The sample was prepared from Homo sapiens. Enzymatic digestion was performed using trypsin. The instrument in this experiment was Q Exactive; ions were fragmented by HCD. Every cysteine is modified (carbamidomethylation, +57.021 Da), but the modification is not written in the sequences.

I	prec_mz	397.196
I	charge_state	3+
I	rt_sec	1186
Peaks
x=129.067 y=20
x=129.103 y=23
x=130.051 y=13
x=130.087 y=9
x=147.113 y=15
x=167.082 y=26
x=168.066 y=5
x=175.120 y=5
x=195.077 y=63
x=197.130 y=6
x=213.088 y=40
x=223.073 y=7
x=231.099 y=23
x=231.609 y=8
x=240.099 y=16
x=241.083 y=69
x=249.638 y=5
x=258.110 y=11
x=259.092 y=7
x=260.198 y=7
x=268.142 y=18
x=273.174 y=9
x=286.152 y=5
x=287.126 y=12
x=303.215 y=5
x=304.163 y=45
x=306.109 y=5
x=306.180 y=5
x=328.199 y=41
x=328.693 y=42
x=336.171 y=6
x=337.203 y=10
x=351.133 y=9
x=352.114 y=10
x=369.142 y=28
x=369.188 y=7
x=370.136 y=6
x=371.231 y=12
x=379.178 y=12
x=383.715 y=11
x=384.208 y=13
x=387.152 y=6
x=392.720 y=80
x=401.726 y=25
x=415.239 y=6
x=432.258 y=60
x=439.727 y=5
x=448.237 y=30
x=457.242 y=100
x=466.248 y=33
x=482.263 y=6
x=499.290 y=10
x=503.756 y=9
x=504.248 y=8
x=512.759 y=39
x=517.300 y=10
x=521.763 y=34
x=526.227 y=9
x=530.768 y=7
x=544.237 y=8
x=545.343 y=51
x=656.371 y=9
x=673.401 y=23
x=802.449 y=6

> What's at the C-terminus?
Lysine [K].

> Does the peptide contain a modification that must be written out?
No, none.

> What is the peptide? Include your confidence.
EREEEEQLK
P(correct): 90%

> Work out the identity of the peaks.
y1-H2O (129.10), y1-NH3 (130.09), y1 (147.11), y2 (260.20), b2-H2O (268.14), b2 (286.15), y3-NH3 (371.23), y4-H2O (499.29), y4 (517.30), y8-H2O^2 (521.76), b4-H2O (526.23), y8^2 (530.77), b4 (544.24)

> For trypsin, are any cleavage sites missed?
Yes: after R2 (1 in all).

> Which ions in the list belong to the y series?
y1, y2, y4 and y8.

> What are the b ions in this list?
b2 and b4.